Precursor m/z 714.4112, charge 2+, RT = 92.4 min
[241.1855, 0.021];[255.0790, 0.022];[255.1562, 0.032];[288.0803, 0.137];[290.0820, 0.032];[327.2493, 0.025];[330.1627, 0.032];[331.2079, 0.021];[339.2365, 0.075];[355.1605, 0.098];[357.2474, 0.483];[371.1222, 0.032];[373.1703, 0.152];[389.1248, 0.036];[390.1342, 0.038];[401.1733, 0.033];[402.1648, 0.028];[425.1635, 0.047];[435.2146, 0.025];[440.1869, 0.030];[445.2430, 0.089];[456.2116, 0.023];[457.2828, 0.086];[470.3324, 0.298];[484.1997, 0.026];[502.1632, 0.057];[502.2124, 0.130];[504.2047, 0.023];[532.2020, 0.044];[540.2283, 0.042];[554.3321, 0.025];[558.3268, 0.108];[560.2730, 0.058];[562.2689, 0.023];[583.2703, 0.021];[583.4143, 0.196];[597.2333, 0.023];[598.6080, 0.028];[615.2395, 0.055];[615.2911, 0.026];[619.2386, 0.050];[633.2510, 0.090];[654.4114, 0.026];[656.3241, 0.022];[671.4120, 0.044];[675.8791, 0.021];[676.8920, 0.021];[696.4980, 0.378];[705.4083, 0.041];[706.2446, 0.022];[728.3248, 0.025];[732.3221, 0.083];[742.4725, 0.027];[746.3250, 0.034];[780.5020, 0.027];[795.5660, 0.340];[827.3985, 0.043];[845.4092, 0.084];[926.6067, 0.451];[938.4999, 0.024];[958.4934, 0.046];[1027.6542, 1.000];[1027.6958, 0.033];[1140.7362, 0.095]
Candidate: GDDITMVLILPLK
Confidence: 99%
Theoretical neutral mass: 1426.8105 Da | Precursor error: -1.9 ppm | Explained intensity: 74% | Order taken from the database: G1-D3, P11-K13
Explained peaks:
  1027.6542 y9
  357.2474 y3
  926.6067 y8
  696.4980 y6
  795.5660 y7
  470.3324 y4
  583.4143 y5
  288.0803 b3
  502.2124 b5
  1140.7362 y10
  633.2510 b6
  445.2430 internal ITMV
  457.2828 internal MVLI
  845.4092 b8
  732.3221 b7
  339.2365 y3-18
  615.2395 b6-18
  958.4934 b9
  827.3985 b8-18
  705.4083 prec-18^2
  330.1627 internal DIT
  484.1997 b5-18
  676.8920 y12-18^2

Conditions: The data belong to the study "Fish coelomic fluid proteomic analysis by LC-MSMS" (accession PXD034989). Proteolysis: trypsin. The peptides were measured on timsTOF Pro.